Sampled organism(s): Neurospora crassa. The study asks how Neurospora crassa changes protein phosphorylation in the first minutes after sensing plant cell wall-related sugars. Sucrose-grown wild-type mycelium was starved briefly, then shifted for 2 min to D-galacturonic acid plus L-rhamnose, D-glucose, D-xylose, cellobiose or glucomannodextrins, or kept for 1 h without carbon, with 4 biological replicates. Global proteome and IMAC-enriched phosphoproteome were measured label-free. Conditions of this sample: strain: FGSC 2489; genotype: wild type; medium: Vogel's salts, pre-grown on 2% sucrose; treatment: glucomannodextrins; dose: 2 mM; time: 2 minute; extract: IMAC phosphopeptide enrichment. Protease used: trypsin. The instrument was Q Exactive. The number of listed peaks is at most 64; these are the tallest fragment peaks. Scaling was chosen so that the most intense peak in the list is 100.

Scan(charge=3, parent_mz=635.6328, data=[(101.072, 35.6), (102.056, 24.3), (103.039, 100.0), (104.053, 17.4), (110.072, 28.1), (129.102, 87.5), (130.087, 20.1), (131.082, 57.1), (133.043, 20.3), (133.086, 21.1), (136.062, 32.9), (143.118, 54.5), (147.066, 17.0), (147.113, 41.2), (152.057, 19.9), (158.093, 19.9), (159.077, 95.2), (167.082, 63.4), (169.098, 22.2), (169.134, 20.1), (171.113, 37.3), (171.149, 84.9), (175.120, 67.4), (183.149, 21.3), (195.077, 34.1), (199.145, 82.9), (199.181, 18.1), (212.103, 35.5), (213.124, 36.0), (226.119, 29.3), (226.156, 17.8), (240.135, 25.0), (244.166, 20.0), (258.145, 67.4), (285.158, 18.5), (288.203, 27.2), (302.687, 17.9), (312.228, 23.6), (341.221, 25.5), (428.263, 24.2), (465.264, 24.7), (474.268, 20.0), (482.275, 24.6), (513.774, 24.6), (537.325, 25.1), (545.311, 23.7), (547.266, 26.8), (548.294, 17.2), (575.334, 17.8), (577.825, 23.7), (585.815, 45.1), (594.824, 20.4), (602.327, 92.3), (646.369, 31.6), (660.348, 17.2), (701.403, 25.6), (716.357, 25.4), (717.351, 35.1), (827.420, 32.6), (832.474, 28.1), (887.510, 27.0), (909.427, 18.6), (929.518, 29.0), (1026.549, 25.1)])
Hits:
1. SAVVGSLPS[Phospho]PPAS[Phospho]LPTHK [tentative, 55%]
2. SAVVGS[Phospho]LPSPPAS[Phospho]LPTHK [speculative, 20%]
3. SAVVGS[Phospho]LPS[Phospho]PPASLPTHK [speculative, 10%]
4. something else [speculative, 15%]
From protein: C2H2-type domain-containing protein (NCU00073, Q7RX77); Organism: Neurospora crassa; Neutral mass: 1903.877 Da
Matched peaks (top candidate):
147.113 → y1
482.275 → y4
909.427 → y17++
159.077 → b2
258.145 → b3
129.102 → y1-H2O
130.087 → y1-NH3
832.474 → y8-H3PO4
929.518 → y9-H3PO4
465.264 → y9-H3PO4++
240.135 → b3-H2O
131.082 → a2
110.072 → imm(H)